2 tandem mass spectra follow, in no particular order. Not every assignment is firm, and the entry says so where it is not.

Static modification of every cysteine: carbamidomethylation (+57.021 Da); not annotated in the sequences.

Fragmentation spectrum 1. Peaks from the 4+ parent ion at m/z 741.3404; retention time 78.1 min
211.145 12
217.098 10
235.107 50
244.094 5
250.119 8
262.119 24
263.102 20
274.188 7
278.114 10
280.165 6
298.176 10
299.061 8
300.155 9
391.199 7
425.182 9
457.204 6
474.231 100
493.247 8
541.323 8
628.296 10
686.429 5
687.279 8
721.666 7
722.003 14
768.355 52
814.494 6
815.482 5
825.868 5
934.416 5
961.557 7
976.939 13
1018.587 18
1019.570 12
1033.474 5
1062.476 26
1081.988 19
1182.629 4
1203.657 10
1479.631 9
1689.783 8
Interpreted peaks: 211.145 (LP internal) | 235.107 (a2) | 244.094 (QD internal) | 250.119 (NY-CO internal) | 262.119 (FN internal) | 263.102 (b2) | 278.114 (NY internal) | 280.165 (PLS-H2O internal) | 298.176 (PLS internal) | 391.199 (NYL internal) | 425.182 (FNY internal) | 457.204 (y4-NH3) | 474.231 (y4) | 628.296 (PLSSQD internal) | 687.279 (b5) | 721.666 (y19+++) | 722.003 (y19+++ iso1) | 768.355 (y13++) | 825.868 (y14++) | 976.939 (y17++) | 1033.474 (y18++) | 1081.988 (y19++)
Candidate peptides:
#1 DFFNYLPLSSQDPAPVRECHDPSDR (prob. 0.90)
Intensity explained: 71%
Cleavages seen: 8 of 24
Protein: Propionyl-CoA carboxylase beta chain, mitochondrial (PCCB, P05166)
Taxon: Homo sapiens

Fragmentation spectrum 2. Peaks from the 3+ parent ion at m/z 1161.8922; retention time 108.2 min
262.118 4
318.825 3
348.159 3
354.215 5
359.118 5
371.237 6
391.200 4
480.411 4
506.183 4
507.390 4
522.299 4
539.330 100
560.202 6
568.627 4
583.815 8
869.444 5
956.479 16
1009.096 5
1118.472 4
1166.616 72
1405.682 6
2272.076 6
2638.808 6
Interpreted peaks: 262.118 (FN internal) | 348.159 (b3) | 354.215 (y3-NH3) | 359.118 (END internal) | 371.237 (y3) | 391.200 (NYL internal) | 522.299 (y5-NH3) | 539.330 (y5) | 560.202 (b5-NH3) | 583.815 (y11++) | 869.444 (y8) | 956.479 (y9) | 1166.616 (y11)
Candidate peptides:
#1 AFENDVDALCNLRDFFNYLPLSSQDPAPVR (prob. 0.60)
#2 anything else (prob. 0.40)

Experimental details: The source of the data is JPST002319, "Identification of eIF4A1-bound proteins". Organism: Homo sapiens. SILAC labelling (light naive, heavy SBP-eIF4A1); streptavidin pulldown from lysates; pulldowns pooled; LC-MS/MS on Q Exactive. Sample details: strain: HEK293; material: cells; extract: streptavidin pulldown; silac mix: light naive cells vs heavy SBP-tagged eIF4A1-expressing cells. Peptides were generated by digestion with trypsin. The instrument used was Q Exactive.